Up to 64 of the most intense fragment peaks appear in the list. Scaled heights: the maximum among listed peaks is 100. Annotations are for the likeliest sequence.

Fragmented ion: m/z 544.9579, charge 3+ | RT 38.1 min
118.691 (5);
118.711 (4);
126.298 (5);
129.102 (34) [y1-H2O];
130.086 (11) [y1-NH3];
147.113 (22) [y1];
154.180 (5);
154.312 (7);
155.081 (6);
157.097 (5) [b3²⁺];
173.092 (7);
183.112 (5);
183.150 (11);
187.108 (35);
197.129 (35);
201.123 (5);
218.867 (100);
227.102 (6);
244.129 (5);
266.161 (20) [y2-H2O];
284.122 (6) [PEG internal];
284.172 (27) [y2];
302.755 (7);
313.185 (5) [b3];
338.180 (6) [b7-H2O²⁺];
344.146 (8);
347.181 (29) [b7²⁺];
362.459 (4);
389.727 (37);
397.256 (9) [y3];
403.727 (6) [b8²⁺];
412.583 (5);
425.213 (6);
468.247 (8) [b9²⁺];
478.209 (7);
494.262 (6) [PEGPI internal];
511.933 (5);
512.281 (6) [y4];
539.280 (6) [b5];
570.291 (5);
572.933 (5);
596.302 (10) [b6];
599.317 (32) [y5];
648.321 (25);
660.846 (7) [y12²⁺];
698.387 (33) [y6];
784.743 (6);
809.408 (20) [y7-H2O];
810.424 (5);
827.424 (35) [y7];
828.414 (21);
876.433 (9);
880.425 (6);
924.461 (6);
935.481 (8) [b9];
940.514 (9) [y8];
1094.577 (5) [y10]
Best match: PSKPEGPIEVSDIHK
ID confidence: toss-up, 50%
Could also be: PSKPEGPLEVSDIHK [toss-up, 50%]
The I/L forms fit the peaks equally well.
Neutral mass: 1631.852 Da

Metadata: The origin of the sample is Drosophila melanogaster. Sample conditions: material: flight muscle. The sample was digested using trypsin. The mass spectrometer used was Q Exactive HF, with HCD as the fragmentation method.